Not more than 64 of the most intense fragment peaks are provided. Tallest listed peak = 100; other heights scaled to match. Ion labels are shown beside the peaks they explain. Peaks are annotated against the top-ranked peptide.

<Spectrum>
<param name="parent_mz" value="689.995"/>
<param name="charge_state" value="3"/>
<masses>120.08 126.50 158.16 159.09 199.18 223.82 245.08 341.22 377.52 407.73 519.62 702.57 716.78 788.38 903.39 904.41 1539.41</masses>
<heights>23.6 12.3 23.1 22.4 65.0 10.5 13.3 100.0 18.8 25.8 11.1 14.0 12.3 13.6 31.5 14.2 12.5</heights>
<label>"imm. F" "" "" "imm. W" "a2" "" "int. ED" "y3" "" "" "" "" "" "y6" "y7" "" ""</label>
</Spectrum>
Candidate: LIPYTSVEDFDWC(+57.02)TPPK (confidence 60%)
Precursor neutral mass: 2066.963 Da

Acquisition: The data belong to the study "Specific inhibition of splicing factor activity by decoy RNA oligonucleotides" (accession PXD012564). The sample was prepared from Homo sapiens. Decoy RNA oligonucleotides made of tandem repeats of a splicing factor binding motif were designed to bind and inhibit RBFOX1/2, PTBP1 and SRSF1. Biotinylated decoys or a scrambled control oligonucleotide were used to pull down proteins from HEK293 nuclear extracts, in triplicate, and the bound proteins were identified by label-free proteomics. Conditions of this sample: strain: HEK293; material: nuclear extract; extract: biotinylated RNA oligonucleotide pull-down. Digestion of the proteins employed trypsin. Mass spectrometer used: Q Exactive. The peak lists were processed by MaxQuant, which moves fragments of known charge to their 1+ m/z.